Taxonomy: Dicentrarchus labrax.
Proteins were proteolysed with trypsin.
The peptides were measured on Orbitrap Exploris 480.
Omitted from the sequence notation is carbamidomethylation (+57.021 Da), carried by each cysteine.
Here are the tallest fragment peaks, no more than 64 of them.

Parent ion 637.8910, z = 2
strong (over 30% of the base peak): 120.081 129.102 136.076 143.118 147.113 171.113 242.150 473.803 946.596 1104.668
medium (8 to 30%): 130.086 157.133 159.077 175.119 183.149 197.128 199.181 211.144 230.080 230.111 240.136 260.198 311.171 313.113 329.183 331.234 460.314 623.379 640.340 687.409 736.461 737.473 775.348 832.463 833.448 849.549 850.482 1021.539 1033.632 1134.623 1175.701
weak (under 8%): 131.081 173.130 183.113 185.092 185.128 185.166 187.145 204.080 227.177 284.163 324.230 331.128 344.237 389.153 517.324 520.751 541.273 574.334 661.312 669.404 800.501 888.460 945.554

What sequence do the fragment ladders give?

Charge 2+ and m/z 637.8910 put the neutral mass of the precursor at 1273.767 Da.

The y series is read from the C-terminus and starts from water plus a proton (19.018):
y1 147.113: +128.095 = K
y2 260.198: +113.085 = L/I
y4 460.314: +200.116 = possibly L/I + S, or T + V
y5 623.379: +163.065 = Y
y6 736.461: +113.082 = L/I
y7 849.549: +113.088 = L/I
y8 946.596: +97.047 = P
y9 1033.632: +87.036 = S
y10 1104.668: +71.036 = A
y11 1175.701: +71.033 = A
How far from the last y ion to MH+? 99.07 = V

Reading from the N-terminal end, the b series starts at a proton (1.007):
b2 171.113: +170.106 = possibly A + V, or G + L/I
b3 242.150: +71.037 = A
b4 329.183: +87.033 = S

Putting the steps together: VAASPLLY{200.116}LK. This is not a full sequence. L is written for L/I.

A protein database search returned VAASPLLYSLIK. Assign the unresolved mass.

- SL: calculated 200.116, observed 200.116
The whole peptide comes to 1273.765 Da, against 1273.767 measured.

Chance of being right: 0.99
What each peak is: 129.102 y1-H2O; 130.086 y1-NH3; 131.081 internal AS-CO; 136.076 imm Y; 143.118 a2; 147.113 y1; 159.077 internal AS; 171.113 b2; 183.149 internal PL-CO; 185.092 internal SP; 199.181 internal LL-CO; 211.144 internal PL; 227.177 internal LL; 242.150 b3; 260.198 y2; 311.171 b4-H2O; 324.230 internal PLL; 329.183 b4; 460.314 y4; 473.803 y8^2; 517.324 y9^2; 623.379 y5; 687.409 internal PLLYSL; 736.461 y6; 849.549 y7; 946.596 y8; 1033.632 y9; 1104.668 y10; 1175.701 y11